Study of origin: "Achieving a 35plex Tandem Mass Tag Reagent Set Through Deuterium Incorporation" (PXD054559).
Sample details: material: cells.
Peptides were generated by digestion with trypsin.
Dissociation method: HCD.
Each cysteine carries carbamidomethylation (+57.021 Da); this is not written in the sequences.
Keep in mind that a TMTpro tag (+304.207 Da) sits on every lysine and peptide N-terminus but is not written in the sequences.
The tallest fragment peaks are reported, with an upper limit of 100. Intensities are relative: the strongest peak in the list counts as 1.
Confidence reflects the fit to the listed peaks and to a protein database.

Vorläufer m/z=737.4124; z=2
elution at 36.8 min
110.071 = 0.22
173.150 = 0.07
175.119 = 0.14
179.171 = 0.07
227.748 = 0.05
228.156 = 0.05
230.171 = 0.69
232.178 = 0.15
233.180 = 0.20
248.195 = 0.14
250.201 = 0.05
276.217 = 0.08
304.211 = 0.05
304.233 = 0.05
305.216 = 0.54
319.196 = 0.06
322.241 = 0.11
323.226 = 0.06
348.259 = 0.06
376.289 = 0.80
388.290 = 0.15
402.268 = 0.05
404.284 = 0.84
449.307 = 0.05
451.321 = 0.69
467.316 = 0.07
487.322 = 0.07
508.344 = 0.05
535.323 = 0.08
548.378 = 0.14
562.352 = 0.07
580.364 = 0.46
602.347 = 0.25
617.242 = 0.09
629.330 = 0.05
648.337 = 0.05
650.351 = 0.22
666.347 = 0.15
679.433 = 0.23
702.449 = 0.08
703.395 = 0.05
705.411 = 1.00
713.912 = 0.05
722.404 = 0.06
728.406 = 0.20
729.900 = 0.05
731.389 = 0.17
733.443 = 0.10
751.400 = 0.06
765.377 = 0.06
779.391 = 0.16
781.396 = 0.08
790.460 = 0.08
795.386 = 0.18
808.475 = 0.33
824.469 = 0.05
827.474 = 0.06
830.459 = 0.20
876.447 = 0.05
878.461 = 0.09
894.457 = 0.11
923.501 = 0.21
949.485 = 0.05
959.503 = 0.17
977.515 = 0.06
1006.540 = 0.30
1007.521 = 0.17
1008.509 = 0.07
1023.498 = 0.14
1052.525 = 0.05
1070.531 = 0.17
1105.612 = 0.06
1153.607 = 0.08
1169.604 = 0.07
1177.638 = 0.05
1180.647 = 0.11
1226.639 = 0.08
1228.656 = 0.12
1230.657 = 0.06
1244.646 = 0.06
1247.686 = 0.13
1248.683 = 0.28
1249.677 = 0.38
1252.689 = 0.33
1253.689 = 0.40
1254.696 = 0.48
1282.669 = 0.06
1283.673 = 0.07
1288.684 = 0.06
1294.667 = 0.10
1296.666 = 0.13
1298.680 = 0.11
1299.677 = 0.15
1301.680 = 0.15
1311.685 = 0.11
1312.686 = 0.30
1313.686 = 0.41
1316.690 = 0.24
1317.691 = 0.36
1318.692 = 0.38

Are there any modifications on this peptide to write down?
Yes. The peptide carries the following: oxidation on M2.

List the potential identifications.
1. VM[Oxidation]DEVEK 99%

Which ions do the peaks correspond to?
cleaved tag (305.22) | a1 (376.29) | b1 (404.28) | y1 (451.32) | b2-64 (487.32) | y2-18 (562.35) | y2 (580.36) | b3-64 (602.35) | b3-18 (648.34) | b3 (666.35) | y3 (679.43) | prec-64^2 (705.41) | prec-18^2 (728.41) | b4-64 (731.39) | y4-18 (790.46) | b4 (795.39) | y4 (808.48) | b5-64 (830.46) | b5-18 (876.45) | b5 (894.46) | y5 (923.50) | b6-64 (959.50) | y6-64 (1006.54) | b6 (1023.50) | y6-18 (1052.53) | y6 (1070.53)

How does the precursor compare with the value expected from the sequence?
Against the calculated m/z of 737.4094, the error is +4.1 ppm.